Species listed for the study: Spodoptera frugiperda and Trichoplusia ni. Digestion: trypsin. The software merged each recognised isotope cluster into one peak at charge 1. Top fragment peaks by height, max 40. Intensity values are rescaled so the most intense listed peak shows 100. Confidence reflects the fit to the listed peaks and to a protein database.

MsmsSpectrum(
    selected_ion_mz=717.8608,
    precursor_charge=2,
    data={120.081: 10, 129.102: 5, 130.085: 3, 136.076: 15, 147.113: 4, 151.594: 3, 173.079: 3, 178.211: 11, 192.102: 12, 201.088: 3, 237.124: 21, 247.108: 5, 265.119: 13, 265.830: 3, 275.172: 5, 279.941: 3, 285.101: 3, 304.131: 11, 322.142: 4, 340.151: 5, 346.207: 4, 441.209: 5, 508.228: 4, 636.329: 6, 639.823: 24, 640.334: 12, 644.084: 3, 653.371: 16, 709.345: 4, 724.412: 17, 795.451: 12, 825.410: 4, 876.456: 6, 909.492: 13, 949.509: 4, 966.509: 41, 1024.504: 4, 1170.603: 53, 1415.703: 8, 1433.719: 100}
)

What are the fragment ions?
147.113 [y1 +K] | 275.172 [y2 +Q] | 346.207 [y3 +A] | 653.371 [y6 +GHL] | 724.412 [y7 +A] | 795.451 [y8 +A] | 909.492 [y9 +N] | 966.509 [y10 +G] | 1170.603 [y12 +GF] | 636.329 [y13++ +T] | 265.119 [b2 +YT] | 322.142 [b3 +G] | 129.102 [y1-H2O] | 130.085 [y1-NH3] | 247.108 [b2-H2O] | 304.131 [b3-H2O] | 237.124 [a2] | 709.345 [precursor-NH3++] | 120.081 [F immonium] | 136.076 [Y immonium]

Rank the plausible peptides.
YTGFGNAAGHLAQK, high